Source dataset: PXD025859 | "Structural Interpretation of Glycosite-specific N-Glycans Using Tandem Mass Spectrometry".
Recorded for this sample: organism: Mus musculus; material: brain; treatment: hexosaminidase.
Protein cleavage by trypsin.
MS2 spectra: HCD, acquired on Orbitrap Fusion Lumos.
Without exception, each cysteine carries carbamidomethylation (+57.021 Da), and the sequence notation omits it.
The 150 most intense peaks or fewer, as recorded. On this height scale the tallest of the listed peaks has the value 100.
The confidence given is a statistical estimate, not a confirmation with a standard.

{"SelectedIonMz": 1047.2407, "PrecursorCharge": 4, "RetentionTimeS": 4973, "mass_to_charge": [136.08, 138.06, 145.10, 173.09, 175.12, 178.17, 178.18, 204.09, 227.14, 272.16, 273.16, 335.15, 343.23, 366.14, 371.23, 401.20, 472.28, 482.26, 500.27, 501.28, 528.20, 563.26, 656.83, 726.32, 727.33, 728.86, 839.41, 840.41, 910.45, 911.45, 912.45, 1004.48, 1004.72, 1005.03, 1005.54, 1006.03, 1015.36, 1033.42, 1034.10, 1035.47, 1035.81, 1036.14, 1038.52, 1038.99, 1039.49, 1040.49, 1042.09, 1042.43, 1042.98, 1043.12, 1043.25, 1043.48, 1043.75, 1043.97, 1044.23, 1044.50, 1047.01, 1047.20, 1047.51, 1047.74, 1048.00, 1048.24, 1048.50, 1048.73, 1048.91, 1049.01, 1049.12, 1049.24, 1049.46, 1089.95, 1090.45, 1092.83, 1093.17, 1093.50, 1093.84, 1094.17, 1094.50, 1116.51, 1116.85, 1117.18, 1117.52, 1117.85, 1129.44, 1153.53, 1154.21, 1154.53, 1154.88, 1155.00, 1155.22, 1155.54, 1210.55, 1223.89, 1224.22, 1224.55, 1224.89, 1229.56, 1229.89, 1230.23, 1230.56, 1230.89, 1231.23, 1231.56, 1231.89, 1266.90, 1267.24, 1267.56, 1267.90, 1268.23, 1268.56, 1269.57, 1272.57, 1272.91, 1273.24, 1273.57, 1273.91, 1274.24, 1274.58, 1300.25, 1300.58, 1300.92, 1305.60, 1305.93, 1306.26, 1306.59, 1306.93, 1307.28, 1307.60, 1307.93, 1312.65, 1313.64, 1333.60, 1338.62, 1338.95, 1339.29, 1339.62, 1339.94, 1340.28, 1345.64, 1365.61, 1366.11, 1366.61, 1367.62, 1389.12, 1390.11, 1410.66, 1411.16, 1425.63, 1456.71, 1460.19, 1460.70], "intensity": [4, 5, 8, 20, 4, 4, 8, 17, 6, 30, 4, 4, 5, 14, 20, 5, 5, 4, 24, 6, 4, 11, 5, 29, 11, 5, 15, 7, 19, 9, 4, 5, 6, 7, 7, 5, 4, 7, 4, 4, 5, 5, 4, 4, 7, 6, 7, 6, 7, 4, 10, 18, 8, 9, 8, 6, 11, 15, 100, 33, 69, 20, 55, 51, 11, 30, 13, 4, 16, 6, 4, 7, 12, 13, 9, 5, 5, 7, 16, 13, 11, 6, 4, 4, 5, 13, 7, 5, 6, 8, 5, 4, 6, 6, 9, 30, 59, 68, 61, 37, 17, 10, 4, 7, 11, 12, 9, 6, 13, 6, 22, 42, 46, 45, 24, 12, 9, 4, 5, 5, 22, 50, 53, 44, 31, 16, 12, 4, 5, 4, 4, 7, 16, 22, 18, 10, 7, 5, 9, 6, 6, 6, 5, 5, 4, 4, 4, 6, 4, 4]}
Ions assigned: 1129.44 = y9, 1365.61 = y24++, 1456.71 = b14, 728.86 = b14++, 1005.03 = b19++, 1042.98 = parent-NH3++++, 136.08 = Y immonium, 1005.54 = b19++ isotope, 1366.11 = y24++ isotope, 1366.61 = y24++ 2nd isotope
Best candidate: KVDGSLSPQWGTAEPTLQIPSVSFEDEGTYECEAENSK
Certainty: weak